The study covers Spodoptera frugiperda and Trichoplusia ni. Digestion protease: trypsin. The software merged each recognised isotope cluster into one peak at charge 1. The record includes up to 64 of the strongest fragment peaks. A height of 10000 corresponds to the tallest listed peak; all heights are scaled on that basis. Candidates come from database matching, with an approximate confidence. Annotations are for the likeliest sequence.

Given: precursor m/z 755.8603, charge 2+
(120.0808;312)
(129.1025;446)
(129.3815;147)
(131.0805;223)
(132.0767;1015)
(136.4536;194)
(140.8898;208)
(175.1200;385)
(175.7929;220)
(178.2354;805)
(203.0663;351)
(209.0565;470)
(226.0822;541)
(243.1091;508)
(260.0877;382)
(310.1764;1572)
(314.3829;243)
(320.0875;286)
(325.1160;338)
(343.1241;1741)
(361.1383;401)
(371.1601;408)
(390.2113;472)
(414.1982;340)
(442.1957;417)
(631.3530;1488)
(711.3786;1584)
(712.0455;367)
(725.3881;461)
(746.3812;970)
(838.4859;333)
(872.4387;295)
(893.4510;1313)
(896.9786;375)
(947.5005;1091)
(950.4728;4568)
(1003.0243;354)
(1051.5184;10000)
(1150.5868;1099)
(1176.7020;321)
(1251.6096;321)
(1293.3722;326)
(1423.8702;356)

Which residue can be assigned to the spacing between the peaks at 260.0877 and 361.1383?
The residue matching the gap of 101.0506 is threonine (T), residue mass 101.0477.

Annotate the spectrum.
mz,ion
175.1200,y1
390.2113,y3
631.3530,y5
746.3812,y6
893.4510,y7
950.4728,y8
1051.5184,y9
1150.5868,y10
203.0663,b2
260.0877,b3
361.1383,b4
343.1241,b4-H2O
442.1957,b5-H2O
120.0808,immonium F

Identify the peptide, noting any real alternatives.
SDGTVTGFDQLTNR
ID confidence: very high

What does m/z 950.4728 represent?
The peak at m/z 950.4728 is the ion y8, which here means the last 8 residues (GFDQLTNR), charge 1+.